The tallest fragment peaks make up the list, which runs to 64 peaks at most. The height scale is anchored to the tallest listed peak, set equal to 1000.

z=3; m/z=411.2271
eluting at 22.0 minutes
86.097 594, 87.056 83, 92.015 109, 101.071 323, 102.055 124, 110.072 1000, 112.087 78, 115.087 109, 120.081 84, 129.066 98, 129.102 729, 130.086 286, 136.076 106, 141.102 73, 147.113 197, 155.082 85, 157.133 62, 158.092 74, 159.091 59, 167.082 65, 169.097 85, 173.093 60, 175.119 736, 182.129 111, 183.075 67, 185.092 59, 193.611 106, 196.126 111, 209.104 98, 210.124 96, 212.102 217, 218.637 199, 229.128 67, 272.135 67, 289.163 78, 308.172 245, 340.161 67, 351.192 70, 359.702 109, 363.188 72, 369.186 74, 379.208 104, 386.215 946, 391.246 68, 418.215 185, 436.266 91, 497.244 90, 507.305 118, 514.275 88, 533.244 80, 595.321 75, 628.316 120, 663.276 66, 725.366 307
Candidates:
  KGLHAPNQPNR: 0.99
Mods: none | Share of listed intensity explained: 68% | Cleavages seen: 7 of 10 | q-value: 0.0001 | Precursor neutral mass: 1230.659 Da | Residues the ladder does not order: K1-H4
Marked peaks: 86.10 is L/I immonium, 87.06 is N immonium, 101.07 is Q immonium, 110.07 is H immonium, 112.09 is R-NH3 immonium, 141.10 is b3-H2O^2, 158.09 is y1-NH3, 169.10 is b2-NH3, 175.12 is y1, 193.61 is y3^2, 209.10 is internal HA, 210.12 is b4-NH3^2, 212.10 is internal PN, 218.64 is b4^2, 272.14 is y2-NH3, 289.16 is y2, 308.17 is internal GLH, 340.16 is internal PNQ, 351.19 is b7-NH3^2, 359.70 is b7^2, 363.19 is y6^2, 369.19 is y3-NH3, 379.21 is internal GLHA, 386.22 is y3, 436.27 is b4, 497.24 is y4-NH3, 507.31 is b5, 514.28 is y4, 628.32 is y5, 725.37 is y6

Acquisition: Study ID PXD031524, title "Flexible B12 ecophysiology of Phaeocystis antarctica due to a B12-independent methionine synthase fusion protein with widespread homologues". Sample source (organism): Phaeocystis antarctica. Protease for the digest: trypsin. The spectra were recorded on Q Exactive.